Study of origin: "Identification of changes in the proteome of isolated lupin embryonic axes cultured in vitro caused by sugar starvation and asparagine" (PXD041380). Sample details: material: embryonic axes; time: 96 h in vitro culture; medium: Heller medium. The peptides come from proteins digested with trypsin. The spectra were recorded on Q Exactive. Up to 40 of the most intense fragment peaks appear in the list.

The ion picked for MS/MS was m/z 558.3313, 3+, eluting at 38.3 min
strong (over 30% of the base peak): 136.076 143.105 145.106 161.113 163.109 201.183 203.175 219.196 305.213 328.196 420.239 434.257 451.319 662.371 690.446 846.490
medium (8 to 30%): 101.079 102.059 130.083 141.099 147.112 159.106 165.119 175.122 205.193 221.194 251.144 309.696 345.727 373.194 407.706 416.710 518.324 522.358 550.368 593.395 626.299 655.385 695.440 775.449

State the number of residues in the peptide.
The peptide has 10 residues.

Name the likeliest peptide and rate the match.
1) (+304.21)-ELDIAHPAAK(+304.21) (confident)

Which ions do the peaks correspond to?
y1 at 451.319, y2 at 522.358, y3 at 593.395, y4 at 690.446, y4++ at 345.727, b1 at 434.257, b3 at 662.371, b4 at 775.449, b5 at 846.490, intact tag at 305.213

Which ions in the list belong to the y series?
y1, y2, y3 and y4.

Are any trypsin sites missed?
Zero.

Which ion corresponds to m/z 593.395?
The ion y3 accounts for m/z 593.395: the last 3 residues (AAK), charge 1+.